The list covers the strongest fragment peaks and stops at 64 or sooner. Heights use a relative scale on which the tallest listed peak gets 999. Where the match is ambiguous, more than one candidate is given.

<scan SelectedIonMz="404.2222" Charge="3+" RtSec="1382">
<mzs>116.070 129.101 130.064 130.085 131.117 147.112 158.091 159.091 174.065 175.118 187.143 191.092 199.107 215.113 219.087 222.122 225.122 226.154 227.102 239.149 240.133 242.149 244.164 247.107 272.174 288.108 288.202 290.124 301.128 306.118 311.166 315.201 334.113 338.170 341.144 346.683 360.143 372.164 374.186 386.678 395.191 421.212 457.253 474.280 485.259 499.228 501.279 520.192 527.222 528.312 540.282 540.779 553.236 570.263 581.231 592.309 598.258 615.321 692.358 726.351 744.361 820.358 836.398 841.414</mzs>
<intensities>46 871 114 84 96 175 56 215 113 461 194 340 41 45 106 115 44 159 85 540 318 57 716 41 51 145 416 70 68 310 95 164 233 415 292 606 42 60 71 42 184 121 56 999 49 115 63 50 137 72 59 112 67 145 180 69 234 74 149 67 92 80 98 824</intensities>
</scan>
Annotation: {"147.112": "y1 +K", "244.164": "y2 +P", "315.201": "y3 +A", "501.279": "y4 +W", "615.321": "y5 +N", "744.361": "y6 +E", "841.414": "y7 +P", "421.212": "y7^2", "485.259": "y8^2 +K", "242.149": "b2 +IQ", "129.101": "y1-H2O", "130.085": "y1-NH3", "226.154": "y2-H2O", "726.351": "y6-H2O", "540.282": "y9-H2O^2", "540.779": "y9-NH3^2", "225.122": "b2-NH3", "341.144": "PEN internal", "372.164": "NWA internal", "527.222": "PENW internal", "598.258": "PENWA internal", "159.091": "imm(W)"}
Candidate sequences:
  IQKPENWAPK, confident, 99%
Mods: none; Elemental formula: C56H87N15O15; Calculated monoisotopic mass: 1209.6506 Da; Share of listed intensity explained: 38%; Backbone bonds with an ion: 8 of 9; Organism: Flavobacterium johnsoniae; Observed mass: 1209.645 Da; Stretches of unproven order: I1-Q2

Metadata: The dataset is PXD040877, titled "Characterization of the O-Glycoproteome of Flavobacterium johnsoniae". The sample is from Flavobacterium johnsoniae UW101. Digestion: trypsin. Measurements were performed with Orbitrap Fusion Lumos as the instrument.